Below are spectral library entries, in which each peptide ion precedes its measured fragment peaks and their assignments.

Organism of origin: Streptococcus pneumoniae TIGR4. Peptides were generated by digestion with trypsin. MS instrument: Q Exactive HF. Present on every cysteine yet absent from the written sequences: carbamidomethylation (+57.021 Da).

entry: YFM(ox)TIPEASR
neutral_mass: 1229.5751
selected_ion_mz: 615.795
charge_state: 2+
data:
  86.097: 31  # immonium L/I
  110.072: 8
  113.585: 7
  120.081: 26  # immonium F
  128.107: 7
  129.102: 11
  136.076: 62  # immonium Y
  171.148: 15
  175.119: 26  # y1
  214.086: 12
  217.081: 16
  249.087: 7
  283.146: 37  # a2
  295.108: 10
  311.140: 16  # b2
  333.190: 12  # y3
  378.154: 7
  387.202: 18
  389.813: 8
  394.172: 8
  465.797: 7
  483.804: 8
  524.265: 10
  541.222: 10  # b4-18
  542.247: 11  # y5-17
  559.283: 100  # y5
  671.336: 7
  672.353: 23
  772.357: 14
  773.407: 44  # y7
  774.422: 9
  820.450: 7
  856.446: 27
  901.428: 8
  902.423: 8
Conf.: firm

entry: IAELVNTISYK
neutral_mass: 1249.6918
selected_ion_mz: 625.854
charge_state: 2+
data:
  157.133: 80  # a2
  185.128: 100  # b2
  192.236: 19
  208.157: 19
  215.133: 20
  220.228: 30
  314.170: 56  # b3
  393.030: 17
  397.208: 48  # y3
  398.202: 22
  510.283: 18  # y4
  725.371: 32  # y6
  824.462: 34  # y7
  1016.312: 25
Conf.: firm